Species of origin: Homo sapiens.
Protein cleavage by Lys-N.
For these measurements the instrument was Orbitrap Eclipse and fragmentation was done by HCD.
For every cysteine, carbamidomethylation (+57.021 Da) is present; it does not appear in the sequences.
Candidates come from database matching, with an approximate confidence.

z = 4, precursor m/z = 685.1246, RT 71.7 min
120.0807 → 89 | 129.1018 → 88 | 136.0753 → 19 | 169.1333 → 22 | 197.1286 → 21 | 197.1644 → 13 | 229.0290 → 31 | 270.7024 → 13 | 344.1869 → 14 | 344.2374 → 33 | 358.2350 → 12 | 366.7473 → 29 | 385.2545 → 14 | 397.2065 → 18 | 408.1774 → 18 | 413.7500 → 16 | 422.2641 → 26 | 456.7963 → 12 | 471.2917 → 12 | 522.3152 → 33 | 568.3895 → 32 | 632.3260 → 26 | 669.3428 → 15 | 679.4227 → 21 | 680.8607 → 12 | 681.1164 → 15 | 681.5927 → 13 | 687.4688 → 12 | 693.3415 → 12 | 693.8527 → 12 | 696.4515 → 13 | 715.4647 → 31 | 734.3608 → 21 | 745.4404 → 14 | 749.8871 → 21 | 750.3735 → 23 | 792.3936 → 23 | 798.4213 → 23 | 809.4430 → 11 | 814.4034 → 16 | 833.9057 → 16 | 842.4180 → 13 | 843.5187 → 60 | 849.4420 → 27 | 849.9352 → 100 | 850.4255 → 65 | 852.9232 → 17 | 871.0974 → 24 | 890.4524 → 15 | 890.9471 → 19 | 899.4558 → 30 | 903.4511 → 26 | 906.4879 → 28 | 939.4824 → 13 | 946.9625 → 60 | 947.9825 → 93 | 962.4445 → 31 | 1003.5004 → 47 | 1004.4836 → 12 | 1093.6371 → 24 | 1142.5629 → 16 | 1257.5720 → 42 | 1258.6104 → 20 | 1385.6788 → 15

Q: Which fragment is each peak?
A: 120.0807: imm. F; 169.1333: int(PV-CO); 197.1286: int(PV); 358.2350: b6²⁺; 385.2545: y3; 397.2065: int(PVAE); 413.7500: b7-NH3²⁺; 422.2641: b7²⁺; 522.3152: y4; 568.3895: b5; 632.3260: y16³⁺; 680.8607: parent-NH3⁴⁺; 681.1164: parent-NH3⁴⁺ iso1; 687.4688: a6; 693.3415: y11²⁺; 715.4647: b6; 749.8871: y12²⁺; 798.4213: y6; 814.4034: y13²⁺; 843.5187: b7; 849.9352: y14²⁺; 890.4524: y15-H2O²⁺; 890.9471: y15-NH3²⁺; 899.4558: y15²⁺; 939.4824: y16-NH3²⁺; 947.9825: y16²⁺; 1003.5004: y17-NH3²⁺; 1093.6371: b10-NH3; 1142.5629: y9; 1257.5720: y10; 1385.6788: y11

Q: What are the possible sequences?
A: KRALVFQPVAELKDQTDFEHRIP
Assignment confidence: 99%